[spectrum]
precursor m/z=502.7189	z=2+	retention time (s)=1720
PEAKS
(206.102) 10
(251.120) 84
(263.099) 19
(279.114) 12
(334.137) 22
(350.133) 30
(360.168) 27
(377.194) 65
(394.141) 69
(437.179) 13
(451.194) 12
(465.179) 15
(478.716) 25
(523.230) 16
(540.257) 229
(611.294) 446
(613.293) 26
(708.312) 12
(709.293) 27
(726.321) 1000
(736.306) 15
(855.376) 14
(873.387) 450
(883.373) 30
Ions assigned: y3 +MAR = 377.194, y4 +Y = 540.257, y5 +A = 611.294, y6 +D = 726.321, y7 +F = 873.387, b2 +MF = 279.114, b3 +D = 394.141, b4 +A = 465.179, y3-17 = 360.168, y4-17 = 523.230, y6-18 = 708.312, y6-17 = 709.293, y7-18 = 855.376, a2 = 251.120, internal FD = 263.099, internal FDA = 334.137, internal DAY = 350.133
Assignment: MFDAYMAR, very high, 99%
Modified residues: none
Calculated mass: 1003.4256 Da
Matched intensity: 95%
Cleavages seen: 5 of 7
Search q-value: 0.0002
Protein's organism: Mycobacterium phage
Observed mass: 1003.423 Da
Order taken from the database: M6-R8

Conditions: Source organism: Mycobacterium phage Bxb1. The sample: material: purified phage particles; extract: SDS lysate, S-trap tryptic digest. Enzyme: trypsin. What were the spectra measured on? timsTOF Pro 2.